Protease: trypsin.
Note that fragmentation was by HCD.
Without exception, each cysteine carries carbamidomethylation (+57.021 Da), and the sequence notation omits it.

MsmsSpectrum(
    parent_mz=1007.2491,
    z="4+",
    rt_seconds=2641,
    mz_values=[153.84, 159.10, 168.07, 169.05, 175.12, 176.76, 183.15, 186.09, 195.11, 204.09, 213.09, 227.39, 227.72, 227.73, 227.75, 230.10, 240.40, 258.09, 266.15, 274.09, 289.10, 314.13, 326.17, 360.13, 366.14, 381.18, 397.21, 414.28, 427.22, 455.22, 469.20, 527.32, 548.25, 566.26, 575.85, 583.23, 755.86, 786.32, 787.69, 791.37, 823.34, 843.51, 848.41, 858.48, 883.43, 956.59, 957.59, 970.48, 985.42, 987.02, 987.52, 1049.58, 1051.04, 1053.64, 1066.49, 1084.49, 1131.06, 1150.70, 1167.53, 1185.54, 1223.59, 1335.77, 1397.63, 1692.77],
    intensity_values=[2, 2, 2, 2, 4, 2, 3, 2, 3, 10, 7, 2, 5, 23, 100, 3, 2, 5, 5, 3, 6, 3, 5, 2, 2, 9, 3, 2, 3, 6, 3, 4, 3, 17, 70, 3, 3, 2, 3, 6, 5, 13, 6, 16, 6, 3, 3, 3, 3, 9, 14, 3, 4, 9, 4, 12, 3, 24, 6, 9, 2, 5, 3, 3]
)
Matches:
1. EGTPDTGQQAVTPDLALACQPCPPAN[+0.9840]GQPPLGSLQALVR [0.85]
2. something else [0.15]
Error: +1.2 ppm; Matched intensity: 58%; Bonds covered: 15 of 38; Neutral mass: 4024.967 Da
Ion assignments: y1 = 175.12 | internal GQ = 186.09 | internal PP = 195.11 | internal PD = 213.09 | internal PC-CO = 230.10 | internal PC = 258.09 | internal PPA = 266.15 | internal CQ = 289.10 | internal TPD = 314.13 | internal PDL = 326.17 | internal ACQ = 360.13 | internal PPAN[+0.9840] = 381.18 | internal PDLA = 397.21 | internal TPDL = 427.22 | internal PAN[+0.9840]GQ = 469.20 | y10²⁺ = 527.32 | internal PPAN[+0.9840]GQ = 566.26 | y11²⁺ = 575.85 | b6-H2O = 583.23 | b8 = 786.32 | y8 = 843.51 | y17²⁺ = 858.48 | y9 = 956.59 | y9 M+1 = 957.59 | b10 = 985.42 | y19²⁺ = 987.02 | y19²⁺ M+1 = 987.52 | y20²⁺ = 1051.04 | y10 = 1053.64 | b11-H2O = 1066.49 | b11 = 1084.49 | y21²⁺ = 1131.06 | y11 = 1150.70 | b12-H2O = 1167.53 | b12 = 1185.54 | y13 = 1335.77 | b14 = 1397.63